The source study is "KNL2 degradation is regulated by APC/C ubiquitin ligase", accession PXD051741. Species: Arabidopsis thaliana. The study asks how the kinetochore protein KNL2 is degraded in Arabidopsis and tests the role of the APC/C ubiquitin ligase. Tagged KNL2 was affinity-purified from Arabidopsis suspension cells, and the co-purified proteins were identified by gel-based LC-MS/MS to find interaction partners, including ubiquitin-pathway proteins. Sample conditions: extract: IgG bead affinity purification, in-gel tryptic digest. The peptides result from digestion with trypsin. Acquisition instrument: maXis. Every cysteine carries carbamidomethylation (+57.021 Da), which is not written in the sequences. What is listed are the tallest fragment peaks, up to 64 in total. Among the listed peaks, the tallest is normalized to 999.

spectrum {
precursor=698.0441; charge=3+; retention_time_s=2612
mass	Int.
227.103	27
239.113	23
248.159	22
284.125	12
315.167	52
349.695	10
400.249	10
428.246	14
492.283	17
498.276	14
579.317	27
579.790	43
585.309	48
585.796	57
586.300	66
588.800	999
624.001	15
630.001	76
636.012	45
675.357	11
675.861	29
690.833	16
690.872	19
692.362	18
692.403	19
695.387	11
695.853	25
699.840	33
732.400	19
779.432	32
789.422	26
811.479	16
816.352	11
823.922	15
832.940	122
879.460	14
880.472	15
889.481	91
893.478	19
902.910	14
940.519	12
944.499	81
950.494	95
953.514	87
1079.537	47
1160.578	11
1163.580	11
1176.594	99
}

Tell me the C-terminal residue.
R (arginine).

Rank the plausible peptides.
SVQLSNLHTATELLSHSVR
Confidence: high

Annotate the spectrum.
b3 = 315.167 | y6++ = 349.695 | b4 = 428.246 | y4 = 498.276 | y5 = 585.309 | y17+++ = 636.012 | y12++ = 675.861 | p-NH3+++ = 692.362 | y13++ = 732.400 | y14++ = 789.422 | y7 = 811.479 | y15-H2O++ = 823.922 | y15++ = 832.940 | b8 = 879.460 | y16-H2O++ = 880.472 | y16++ = 889.481 | y8 = 940.519 | y17-H2O++ = 944.499 | b18-H2O++ = 950.494 | y17++ = 953.514